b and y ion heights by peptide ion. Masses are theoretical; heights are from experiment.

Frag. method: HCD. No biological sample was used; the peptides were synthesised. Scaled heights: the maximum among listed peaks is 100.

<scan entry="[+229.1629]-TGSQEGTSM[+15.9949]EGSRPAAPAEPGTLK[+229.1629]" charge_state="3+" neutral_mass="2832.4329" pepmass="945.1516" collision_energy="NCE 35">
<mz>331.218 372.744 376.276 388.239 475.271 489.360 521.311 590.407 603.330 640.874 647.429 718.925 732.373 744.482 777.357 789.394 790.952 855.473 861.402 873.524 890.442 977.474 1041.614 1045.487 1051.541 1112.651 1124.509 1173.047 1229.589 1252.118 1253.552 1280.741</mz>
<intensity>17.9 4.5 44.8 9.0 10.4 16.4 3.0 6.0 14.9 3.0 6.0 7.5 25.4 100.0 6.0 9.0 29.9 10.4 3.0 6.0 11.9 10.4 38.8 10.4 3.0 9.0 3.0 1.5 3.0 4.5 4.5 23.9</intensity>
<label>"b1" "y5^2+" "y1" "b2" "b3" "y2" "y8^2+" "y3" "b4" "y11^2+" "y4" "y12^2+" "b5" "y5" "b13^2+" "b6" "y14^2+" "y15^2+" "b15^2+" "y6" "b7" "b8" "y8" "b19^2+" "y19^2+" "y9" "b9" "b22^2+" "b23^2+" "y23^2+" "b10" "y11"</label>
</scan>

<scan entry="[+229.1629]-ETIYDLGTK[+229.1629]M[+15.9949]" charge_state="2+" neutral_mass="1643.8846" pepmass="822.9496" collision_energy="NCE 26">
<mz>359.213 573.345 740.427 794.464 851.435 964.519 1072.555</mz>
<intensity>20.0 20.0 60.0 60.0 100.0 20.0 20.0</intensity>
<label>"b1" "b3" "b9^2+" "y5" "b5" "b6" "y7"</label>
</scan>

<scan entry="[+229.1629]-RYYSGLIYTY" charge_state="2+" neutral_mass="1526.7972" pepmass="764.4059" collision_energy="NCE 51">
<mz>182.081 283.129 386.271 428.729 549.335 712.398 799.430 856.451 969.536</mz>
<intensity>71.0 24.0 59.0 34.0 16.0 16.0 35.0 100.0 11.0</intensity>
<label>"y1" "y2" "b1" "b5^2+" "b2" "b3" "b4" "b5" "b6"</label>
</scan>

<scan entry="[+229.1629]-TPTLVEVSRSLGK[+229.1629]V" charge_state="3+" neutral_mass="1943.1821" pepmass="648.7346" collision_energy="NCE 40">
<mz>331.218 475.344 488.311 529.318 532.366 537.845 602.367 606.861 642.402 645.450 651.901 708.443 732.482 741.471 758.967 807.493 870.513</mz>
<intensity>72.0 8.0 8.0 16.0 36.0 33.0 8.0 9.0 41.0 16.0 11.0 8.0 29.0 25.0 11.0 100.0 35.0</intensity>
<label>"b1" "y2" "y7^2+" "b3" "y3" "y8^2+" "y9^2+" "b9^2+" "b4" "y4" "y10^2+" "y11^2+" "y5" "b5" "y12^2+" "y13^2+" "b6"</label>
</scan>

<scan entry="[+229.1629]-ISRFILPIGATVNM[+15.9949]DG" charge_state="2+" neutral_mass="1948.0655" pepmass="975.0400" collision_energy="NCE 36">
<mz>191.066 338.102 343.254 452.145 585.384 586.387 613.895 649.413 699.937 733.456 749.471 806.493 846.540 959.624 1056.677 1169.761 1226.782 1297.819 1398.867 1497.935</mz>
<intensity>4.0 14.0 13.0 19.0 16.0 11.0 41.0 63.0 100.0 6.0 22.0 72.0 24.0 61.0 5.0 16.0 11.0 10.0 18.0 8.0</intensity>
<label>"y2" "y3" "b1" "y4" "b8^2+" "b3" "b9^2+" "b10^2+" "b11^2+" "b4" "b12^2+" "b13^2+" "b5" "b6" "b7" "b8" "b9" "b10" "b11" "b12"</label>
</scan>

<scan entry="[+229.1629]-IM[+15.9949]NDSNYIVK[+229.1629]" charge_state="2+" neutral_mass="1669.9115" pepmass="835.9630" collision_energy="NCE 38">
<mz>343.254 376.276 475.344 490.290 588.428 719.360 751.492 806.392 865.534 920.435 952.567 1067.593 1083.498 1181.636 1196.582 1295.650</mz>
<intensity>55.0 100.0 64.0 5.0 28.0 10.0 19.0 3.0 12.0 8.0 36.0 8.0 10.0 8.0 6.0 5.0</intensity>
<label>"b1" "y1" "y2" "b2" "y3" "b4" "y4" "b5" "y5" "b6" "y6" "y7" "b7" "y8" "b8" "b9"</label>
</scan>

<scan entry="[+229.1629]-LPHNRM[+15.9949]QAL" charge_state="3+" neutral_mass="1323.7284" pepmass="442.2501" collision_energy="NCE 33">
<mz>132.102 203.139 289.187 343.254 346.208 424.259 440.307 491.748 497.776 561.806 577.366 597.324 634.334 748.377 885.436</mz>
<intensity>38.8 12.2 29.6 100.0 10.2 21.4 38.8 5.1 22.4 59.2 5.1 19.4 4.1 14.3 2.0</intensity>
<label>"y1" "y2" "b3^2+" "b1" "b4^2+" "b5^2+" "b2" "y8^2+" "b6^2+" "b7^2+" "b3" "b8^2+" "y5" "y6" "y7"</label>
</scan>

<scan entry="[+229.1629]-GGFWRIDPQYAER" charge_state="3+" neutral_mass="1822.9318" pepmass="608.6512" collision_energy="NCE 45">
<mz>175.119 287.192 304.162 344.213 375.199 417.235 473.777 491.282 531.290 538.262 579.817 643.846 666.321 677.361 763.373 833.462 878.400 991.484 1061.573</mz>
<intensity>64.0 4.0 4.0 20.0 6.0 24.0 3.0 55.0 61.0 11.0 3.0 8.0 6.0 17.0 100.0 8.0 3.0 2.0 3.0</intensity>
<label>"y1" "b1" "y2" "b2" "y3" "b5^2+" "b6^2+" "b3" "b7^2+" "y4" "b8^2+" "b9^2+" "y5" "b4" "y6" "b5" "y7" "y8" "b7"</label>
</scan>

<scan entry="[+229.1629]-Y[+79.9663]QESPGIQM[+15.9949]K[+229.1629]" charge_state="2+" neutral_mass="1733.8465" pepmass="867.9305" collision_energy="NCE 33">
<mz>376.276 459.768 473.200 523.311 601.258 651.370 730.301 764.454 817.333 821.475 914.386 918.528 971.407 1005.560 1084.491 1134.603 1212.550 1262.661 1359.585</mz>
<intensity>62.0 6.0 61.0 26.0 34.0 31.0 95.0 6.0 100.0 12.0 9.0 75.0 17.0 37.0 37.0 12.0 34.0 12.0 7.0</intensity>
<label>"y1" "y6^2+" "b1" "y2" "b2" "y3" "b3" "y4" "b4" "y5" "b5" "y6" "b6" "y7" "b7" "y8" "b8" "y9" "b9"</label>
</scan>